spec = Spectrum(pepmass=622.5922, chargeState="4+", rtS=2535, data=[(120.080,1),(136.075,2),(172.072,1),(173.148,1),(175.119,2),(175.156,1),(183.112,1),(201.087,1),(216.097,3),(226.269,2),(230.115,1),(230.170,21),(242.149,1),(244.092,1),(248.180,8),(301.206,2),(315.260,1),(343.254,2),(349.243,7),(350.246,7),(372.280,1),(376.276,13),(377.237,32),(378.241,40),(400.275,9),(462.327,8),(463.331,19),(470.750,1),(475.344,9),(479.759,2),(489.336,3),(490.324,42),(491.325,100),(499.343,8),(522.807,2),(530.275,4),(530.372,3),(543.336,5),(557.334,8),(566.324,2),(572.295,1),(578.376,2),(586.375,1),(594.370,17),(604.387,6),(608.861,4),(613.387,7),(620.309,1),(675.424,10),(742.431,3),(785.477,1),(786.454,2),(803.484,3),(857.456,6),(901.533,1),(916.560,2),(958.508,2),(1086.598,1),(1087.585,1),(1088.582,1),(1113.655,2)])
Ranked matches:
1) (tmt)-AVVNEDTQGNVSQLQAEVK(tmt) 99%
Molecular formula: C100[13C]8H181N27[15N]2O37
Calculated monoisotopic mass: 2486.3382 Da
Precursor error: +0.6 ppm
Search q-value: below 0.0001
From protein: Kinesin-like protein KIF15 (KIF15, Q9NS87)
Location: 367-385
Neutral mass: 2486.340 Da
Interpreted peaks:
230.170 cleaved tag
301.206 b1+
372.280 a2+
376.276 y1+
400.275 b2+
475.344 y2+
499.343 b3+
586.375 y3-H2O+
604.387 y3+
613.387 b4+
675.424 y4+
742.431 b5+
785.477 y5-H2O+
786.454 y5-NH3+
803.484 y5+
857.456 b6+
916.560 y6+
958.508 b7+
1113.655 y8-H2O+

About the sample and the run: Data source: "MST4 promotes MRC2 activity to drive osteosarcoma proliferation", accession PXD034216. This sample is of Homo sapiens origin. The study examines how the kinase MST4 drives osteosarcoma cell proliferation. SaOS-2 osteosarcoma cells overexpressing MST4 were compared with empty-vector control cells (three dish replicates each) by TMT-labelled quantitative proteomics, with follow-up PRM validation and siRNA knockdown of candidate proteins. The sample: strain: SaOS-2; material: osteosarcoma cells; tmt mix: MST4 overexpression and empty vector control, three replicates each. Proteins were proteolysed with trypsin. Instrument used: Orbitrap Fusion. Fragmentation used: HCD.